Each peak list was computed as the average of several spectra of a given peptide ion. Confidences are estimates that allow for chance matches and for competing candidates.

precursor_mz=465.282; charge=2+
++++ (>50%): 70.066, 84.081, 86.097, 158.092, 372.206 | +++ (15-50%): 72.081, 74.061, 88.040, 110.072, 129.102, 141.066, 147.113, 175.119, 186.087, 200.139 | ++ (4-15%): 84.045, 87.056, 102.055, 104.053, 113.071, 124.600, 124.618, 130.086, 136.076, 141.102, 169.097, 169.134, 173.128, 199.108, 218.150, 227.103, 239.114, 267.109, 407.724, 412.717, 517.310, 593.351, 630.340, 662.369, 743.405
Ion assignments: 86.097 [imm(L/I)], 84.081 [imm(K-NH3)], 129.102 [y1-H2O], 72.081 [imm(V)], 147.113 [y1], 200.139 [y2-H2O], 87.056 [imm(N)], 130.086 [y1-NH3], 218.150 [y2]
Match: KWANIVAK
Match confidence: 0.90
Also possible: none
Formula: C44H72N12O10
Calculated monoisotopic mass: 928.5494 Da
Protein's organism: Escherichia coli
Stretches of unproven order: K1-V6

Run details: The biological material was derived from Escherichia coli. Fragmentation = HCD.